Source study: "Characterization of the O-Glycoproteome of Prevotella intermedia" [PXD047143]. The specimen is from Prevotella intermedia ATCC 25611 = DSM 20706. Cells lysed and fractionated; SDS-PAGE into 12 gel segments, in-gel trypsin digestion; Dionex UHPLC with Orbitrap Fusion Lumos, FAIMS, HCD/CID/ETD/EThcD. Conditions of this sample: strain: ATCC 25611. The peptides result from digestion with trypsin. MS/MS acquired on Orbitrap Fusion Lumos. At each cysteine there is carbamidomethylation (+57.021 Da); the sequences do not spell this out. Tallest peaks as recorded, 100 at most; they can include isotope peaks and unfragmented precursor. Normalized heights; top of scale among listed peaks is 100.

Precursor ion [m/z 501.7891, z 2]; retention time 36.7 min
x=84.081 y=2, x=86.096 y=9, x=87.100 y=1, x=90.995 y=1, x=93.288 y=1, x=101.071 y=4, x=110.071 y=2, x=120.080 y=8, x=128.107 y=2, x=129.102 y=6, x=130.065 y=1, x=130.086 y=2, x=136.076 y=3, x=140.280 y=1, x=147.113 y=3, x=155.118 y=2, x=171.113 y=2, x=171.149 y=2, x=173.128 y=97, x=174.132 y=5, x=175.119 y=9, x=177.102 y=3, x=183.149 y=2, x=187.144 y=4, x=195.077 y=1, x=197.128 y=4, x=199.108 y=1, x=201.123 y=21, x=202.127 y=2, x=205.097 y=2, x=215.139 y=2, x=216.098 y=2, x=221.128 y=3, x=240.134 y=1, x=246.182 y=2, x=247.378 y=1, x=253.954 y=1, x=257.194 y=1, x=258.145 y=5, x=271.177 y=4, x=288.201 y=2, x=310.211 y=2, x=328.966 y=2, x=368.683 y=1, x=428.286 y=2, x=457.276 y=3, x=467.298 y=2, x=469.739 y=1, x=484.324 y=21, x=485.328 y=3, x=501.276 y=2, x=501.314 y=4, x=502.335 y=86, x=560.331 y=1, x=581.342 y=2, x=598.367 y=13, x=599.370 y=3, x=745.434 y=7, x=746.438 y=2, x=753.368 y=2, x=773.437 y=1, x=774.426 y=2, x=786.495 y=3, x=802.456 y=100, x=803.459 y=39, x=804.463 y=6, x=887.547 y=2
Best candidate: TVGFNPVLR
Match confidence: near certain
Molecular formula: C46H75N13O12
Error: -2.2 ppm
Share of listed intensity explained: 69%
Backbone bonds with an ion: 6 of 8
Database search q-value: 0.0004
Residues whose order the peaks leave open: T1-V2, P6-V7
Assigned peaks:
  86.10 Imm-L/I
  87.10 Imm-L/I 13C
  120.08 Imm-F
  173.13 a2
  174.13 a2 13C
  175.12 y1
  177.10 int(GF-CO)
  197.13 int(PV)
  201.12 b2
  202.13 b2 13C
  205.10 int(GF)
  240.13 b3-H2O
  258.15 b3
  271.18 y2-NH3
  288.20 y2
  310.21 int(PVL)
  467.30 y4-NH3
  484.32 y4
  485.33 y4 13C
  581.34 y5-NH3
  598.37 y5
  599.37 y5 13C
  745.43 y6
  746.44 y6 13C
  802.46 y7
  803.46 y7 13C
  804.46 y7 13C2